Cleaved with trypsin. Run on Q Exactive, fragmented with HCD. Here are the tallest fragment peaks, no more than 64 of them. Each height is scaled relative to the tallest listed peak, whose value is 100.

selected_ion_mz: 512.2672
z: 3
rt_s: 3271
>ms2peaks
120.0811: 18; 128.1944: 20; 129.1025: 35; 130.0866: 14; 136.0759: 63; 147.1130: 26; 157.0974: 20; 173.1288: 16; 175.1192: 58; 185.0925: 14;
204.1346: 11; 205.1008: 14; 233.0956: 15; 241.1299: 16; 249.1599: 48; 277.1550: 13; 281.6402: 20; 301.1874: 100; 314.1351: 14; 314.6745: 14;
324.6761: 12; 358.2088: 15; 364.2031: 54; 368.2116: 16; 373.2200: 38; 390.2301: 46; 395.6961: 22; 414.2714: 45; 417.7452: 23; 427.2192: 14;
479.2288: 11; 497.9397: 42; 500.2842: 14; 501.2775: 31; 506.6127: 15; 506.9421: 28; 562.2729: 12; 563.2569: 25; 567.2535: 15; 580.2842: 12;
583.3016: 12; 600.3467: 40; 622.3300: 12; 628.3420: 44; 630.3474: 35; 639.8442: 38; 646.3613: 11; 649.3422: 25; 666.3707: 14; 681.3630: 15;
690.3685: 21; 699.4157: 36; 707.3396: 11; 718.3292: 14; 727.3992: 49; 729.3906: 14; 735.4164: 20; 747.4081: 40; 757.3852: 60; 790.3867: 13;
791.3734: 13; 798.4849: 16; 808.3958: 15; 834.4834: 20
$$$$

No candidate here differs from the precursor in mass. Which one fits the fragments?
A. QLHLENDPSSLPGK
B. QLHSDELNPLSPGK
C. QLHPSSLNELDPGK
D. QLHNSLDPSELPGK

Candidate D, QLHNSLDPSELPGK. The matched b and y ions number 4 for A, 3 for B, 3 for C and 9 for D.

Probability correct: 99%
Assignments: [(147.1130, "y1"), (204.1346, "y2"), (301.1874, "y3"), (414.2714, "y4"), (630.3474, "y6"), (727.3992, "y7"), (364.2031, "y7^2"), (580.2842, "b5"), (808.3958, "b7"), (129.1025, "y1-H2O"), (130.0866, "y1-NH3"), (562.2729, "b5-H2O"), (563.2569, "b5-NH3"), (281.6402, "b5-H2O^2"), (790.3867, "b7-H2O"), (791.3734, "b7-NH3"), (395.6961, "b7-H2O^2"), (314.1351, "int PSE"), (427.2192, "int PSEL")]